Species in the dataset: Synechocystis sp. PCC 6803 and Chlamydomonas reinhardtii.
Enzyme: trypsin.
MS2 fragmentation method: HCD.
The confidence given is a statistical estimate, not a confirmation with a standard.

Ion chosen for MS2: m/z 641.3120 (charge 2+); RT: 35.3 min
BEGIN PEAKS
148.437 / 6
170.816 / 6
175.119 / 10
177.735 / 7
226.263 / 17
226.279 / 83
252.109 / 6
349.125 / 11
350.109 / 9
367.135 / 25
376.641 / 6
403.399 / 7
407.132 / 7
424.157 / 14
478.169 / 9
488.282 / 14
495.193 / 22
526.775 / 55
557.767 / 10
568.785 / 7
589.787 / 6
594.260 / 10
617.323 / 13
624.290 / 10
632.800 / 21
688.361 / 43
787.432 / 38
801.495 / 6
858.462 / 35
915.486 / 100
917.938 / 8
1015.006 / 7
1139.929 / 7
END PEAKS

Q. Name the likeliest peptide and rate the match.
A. {"DNHGAVAEEALR": "99%"}

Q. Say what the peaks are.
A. y1 (175.119), int NH (252.109), b3-H2O (349.125), b3-NH3 (350.109), b3 (367.135), b4-NH3 (407.132), b4 (424.157), b5-NH3 (478.169), y4 (488.282), b5 (495.193), y10²⁺ (526.775), b6 (594.260), y5 (617.323), p-NH3²⁺ (632.800), y6 (688.361), y7 (787.432), y8 (858.462), y9 (915.486)

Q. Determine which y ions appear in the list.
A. y1, y4, y5, y6, y7, y8, y9 and y10.

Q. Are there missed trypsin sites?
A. Zero missed sites.

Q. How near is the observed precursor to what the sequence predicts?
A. Error -1.2 ppm vs. calculated m/z 641.3127.

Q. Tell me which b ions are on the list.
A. b3, b4, b5 and b6.